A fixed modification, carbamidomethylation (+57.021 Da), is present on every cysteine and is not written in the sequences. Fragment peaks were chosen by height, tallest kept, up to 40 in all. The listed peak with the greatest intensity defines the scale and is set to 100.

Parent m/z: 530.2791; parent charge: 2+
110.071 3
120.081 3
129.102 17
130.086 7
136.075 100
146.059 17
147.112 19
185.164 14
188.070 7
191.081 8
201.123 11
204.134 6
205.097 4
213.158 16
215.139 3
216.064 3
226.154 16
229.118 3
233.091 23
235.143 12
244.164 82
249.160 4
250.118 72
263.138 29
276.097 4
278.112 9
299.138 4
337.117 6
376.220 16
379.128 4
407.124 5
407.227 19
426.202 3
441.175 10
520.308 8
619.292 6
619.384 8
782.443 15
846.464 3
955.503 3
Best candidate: NYYVLYPK [confident, 99%]
Modified residues: none; Elemental formula: C53H74N10O13; Mass error: -0.0 ppm; Measured neutral mass: 1058.544 Da; Residues whose order the peaks leave open: N1-Y2
What each peak is: 136.075 imm. Y; 244.164 y2; 250.118 a2; 263.138 internal YV; 407.227 y3; 147.112 y1; 129.102 y1-18; 376.220 internal YVL; 213.158 internal VL; 226.154 y2-18; 782.443 y6; 185.164 internal VL-28; 235.143 internal YV-28; 441.175 b3; 278.112 b2; 619.384 y5; 520.308 y4; 130.086 y1-17; 426.202 internal YYV

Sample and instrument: Proteolysis: trypsin. Mass spectrometer: Q Exactive. Note that fragments of known charge are reported as if singly charged.